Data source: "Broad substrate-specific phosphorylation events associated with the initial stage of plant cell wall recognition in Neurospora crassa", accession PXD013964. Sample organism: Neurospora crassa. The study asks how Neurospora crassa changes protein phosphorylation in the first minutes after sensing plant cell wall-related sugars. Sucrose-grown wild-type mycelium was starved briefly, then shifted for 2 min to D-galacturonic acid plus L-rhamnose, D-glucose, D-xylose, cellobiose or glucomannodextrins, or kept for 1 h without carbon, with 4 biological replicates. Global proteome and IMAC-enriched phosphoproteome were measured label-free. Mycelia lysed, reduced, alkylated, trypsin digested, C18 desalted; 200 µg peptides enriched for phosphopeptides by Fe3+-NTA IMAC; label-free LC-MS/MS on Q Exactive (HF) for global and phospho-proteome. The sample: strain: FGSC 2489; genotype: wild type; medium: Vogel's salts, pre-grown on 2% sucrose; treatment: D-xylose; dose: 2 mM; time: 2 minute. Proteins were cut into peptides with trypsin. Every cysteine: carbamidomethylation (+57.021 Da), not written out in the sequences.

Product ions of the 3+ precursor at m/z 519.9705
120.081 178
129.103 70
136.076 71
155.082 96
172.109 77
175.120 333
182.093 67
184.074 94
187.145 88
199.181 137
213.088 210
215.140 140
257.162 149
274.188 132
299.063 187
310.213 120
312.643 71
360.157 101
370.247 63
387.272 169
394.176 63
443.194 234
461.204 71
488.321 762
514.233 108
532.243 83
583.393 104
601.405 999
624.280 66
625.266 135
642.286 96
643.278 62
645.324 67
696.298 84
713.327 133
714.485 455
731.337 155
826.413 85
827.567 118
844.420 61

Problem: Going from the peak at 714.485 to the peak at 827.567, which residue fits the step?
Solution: With a residue mass of 113.084, leucine or isoleucine (L/I) matches the gap of 113.082.

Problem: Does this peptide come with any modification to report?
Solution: Nope.

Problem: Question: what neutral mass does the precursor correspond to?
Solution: That works out to 1556.890 Da: (m/z − 1.00728) × 3.

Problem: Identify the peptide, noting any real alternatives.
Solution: QAPDFTALILTLVR, 99%

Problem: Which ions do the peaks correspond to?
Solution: 120.081 imm(F) | 172.109 a2 | 175.120 y1 | 182.093 b2-H2O | 187.145 internal LT-CO | 213.088 internal PD | 215.140 internal LT | 257.162 y2-NH3 | 274.188 y2 | 360.157 internal PDF | 370.247 y3-NH3 | 387.272 y3 | 394.176 b4-H2O | 461.204 internal PDFT | 488.321 y4 | 532.243 internal PDFTA | 583.393 y5-H2O | 601.405 y5 | 642.286 b6-H2O | 643.278 b6-NH3 | 645.324 internal PDFTAL | 713.327 b7-H2O | 714.485 y6 | 731.337 b7 | 826.413 b8-H2O | 827.567 y7 | 844.420 b8